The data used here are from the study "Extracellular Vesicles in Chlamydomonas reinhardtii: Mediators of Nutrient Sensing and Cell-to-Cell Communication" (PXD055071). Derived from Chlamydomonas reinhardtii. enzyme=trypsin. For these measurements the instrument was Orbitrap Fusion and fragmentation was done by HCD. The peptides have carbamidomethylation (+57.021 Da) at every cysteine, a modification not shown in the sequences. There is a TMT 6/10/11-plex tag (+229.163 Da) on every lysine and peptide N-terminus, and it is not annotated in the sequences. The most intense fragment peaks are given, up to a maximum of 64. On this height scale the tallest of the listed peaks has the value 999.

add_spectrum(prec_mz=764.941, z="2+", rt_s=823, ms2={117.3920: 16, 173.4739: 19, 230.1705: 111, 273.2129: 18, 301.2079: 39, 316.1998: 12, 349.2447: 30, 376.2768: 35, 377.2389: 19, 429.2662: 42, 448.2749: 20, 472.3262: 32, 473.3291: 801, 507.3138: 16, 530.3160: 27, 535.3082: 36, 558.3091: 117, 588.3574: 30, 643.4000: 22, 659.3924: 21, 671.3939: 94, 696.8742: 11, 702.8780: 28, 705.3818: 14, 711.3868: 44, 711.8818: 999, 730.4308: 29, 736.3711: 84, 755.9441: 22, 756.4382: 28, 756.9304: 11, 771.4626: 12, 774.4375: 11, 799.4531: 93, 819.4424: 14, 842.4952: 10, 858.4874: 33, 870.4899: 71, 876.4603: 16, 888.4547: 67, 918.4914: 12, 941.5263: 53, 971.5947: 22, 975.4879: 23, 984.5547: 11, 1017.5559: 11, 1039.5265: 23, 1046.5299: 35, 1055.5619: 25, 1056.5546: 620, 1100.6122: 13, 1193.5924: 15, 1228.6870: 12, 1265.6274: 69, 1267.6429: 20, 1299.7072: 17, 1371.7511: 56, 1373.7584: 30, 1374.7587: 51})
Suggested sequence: AQEIQAADPK
Match confidence: firm, 99%
Other candidates: nothing close
Mods: only the fixed ones
Elemental formula: C61[13C]8H115N15[15N]2O21
Calculated mass: 1527.8663 Da
Explained intensity: 54%
Order not fixed by the main ion series: none
Interpreted peaks: {"y2": 473.3291, "b8": 1056.5546, "b3": 558.3091, "whole tag": 230.1705, "b4": 671.3939, "b5": 799.4531, "b6": 870.4899, "b7": 941.5263, "b2": 429.2662, "b1": 301.2079, "y1": 376.2768, "y6": 858.4874, "y3": 588.3574, "y5": 730.4308, "a3": 530.3160, "b8-17": 1039.5265, "a4": 643.4000, "y4": 659.3924, "a1": 273.2129, "y8": 1100.6122, "a5": 771.4626, "a6": 842.4952}